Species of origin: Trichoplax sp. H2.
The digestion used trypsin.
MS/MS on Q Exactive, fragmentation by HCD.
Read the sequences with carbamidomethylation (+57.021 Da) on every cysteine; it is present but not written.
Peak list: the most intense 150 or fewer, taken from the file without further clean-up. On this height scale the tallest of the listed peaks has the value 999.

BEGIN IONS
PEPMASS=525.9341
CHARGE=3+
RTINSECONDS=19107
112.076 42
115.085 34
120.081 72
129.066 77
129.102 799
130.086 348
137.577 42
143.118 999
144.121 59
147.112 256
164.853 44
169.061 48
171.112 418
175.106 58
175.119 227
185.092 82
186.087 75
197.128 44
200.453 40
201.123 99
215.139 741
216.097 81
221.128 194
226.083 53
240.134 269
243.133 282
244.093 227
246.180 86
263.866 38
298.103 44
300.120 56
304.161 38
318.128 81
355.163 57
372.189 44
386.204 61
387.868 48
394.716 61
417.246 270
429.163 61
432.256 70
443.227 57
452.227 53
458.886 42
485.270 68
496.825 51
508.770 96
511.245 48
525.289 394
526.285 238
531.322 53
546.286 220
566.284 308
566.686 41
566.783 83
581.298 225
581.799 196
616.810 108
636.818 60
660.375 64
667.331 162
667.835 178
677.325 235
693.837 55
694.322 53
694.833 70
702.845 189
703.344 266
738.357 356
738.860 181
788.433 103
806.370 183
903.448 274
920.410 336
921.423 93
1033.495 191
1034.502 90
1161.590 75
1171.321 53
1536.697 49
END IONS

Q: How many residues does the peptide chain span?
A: Residue count: 13.

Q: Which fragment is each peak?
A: 175.119 -> y1; 304.161 -> y2; 432.256 -> y3; 531.322 -> y4; 788.433 -> y6; 394.716 -> y6++; 903.448 -> y7; 452.227 -> y7++; 508.770 -> y8++; 566.284 -> y9++; 616.810 -> y10++; 667.331 -> y11++; 243.133 -> b2; 636.818 -> b11++; 386.204 -> y6-NH3++; 443.227 -> y7-H2O++; 215.139 -> a2; 300.120 -> TTD-H2O internal; 318.128 -> TTD internal; 485.270 -> QEVK internal; 566.783 -> y9++ M+1; 667.835 -> y11++ M+1

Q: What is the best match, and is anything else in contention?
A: LETTDIDQEVKER
Match probability: 0.99